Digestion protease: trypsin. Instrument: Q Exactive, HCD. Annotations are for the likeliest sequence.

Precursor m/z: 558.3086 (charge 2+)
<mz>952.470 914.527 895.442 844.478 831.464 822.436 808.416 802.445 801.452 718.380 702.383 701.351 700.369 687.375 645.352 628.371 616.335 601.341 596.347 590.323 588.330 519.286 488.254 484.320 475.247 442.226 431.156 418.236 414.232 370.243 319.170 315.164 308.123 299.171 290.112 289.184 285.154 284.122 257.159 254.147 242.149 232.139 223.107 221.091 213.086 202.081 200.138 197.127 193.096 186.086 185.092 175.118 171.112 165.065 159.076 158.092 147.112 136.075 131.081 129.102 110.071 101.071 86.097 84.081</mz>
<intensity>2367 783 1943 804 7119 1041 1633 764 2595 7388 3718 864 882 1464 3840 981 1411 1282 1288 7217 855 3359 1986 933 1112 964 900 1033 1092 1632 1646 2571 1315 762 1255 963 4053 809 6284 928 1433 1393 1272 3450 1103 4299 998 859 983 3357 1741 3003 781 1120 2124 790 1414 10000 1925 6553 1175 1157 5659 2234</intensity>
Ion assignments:
86.097,immonium L/I
202.081,b2
702.383,y6
175.118,y1
801.452,y7
315.164,b3
488.254,y4
601.341,y5
101.071,immonium Q
414.232,b4
628.371,b6
158.092,y1-NH3
914.527,y8
299.171,internal LGQ
Sequence: SNIVTLGQQR
Chance of being right: 50%
Competing matches: SNLVTLGQQR (prob. 50%)
The sequence fits with Ile and with Leu.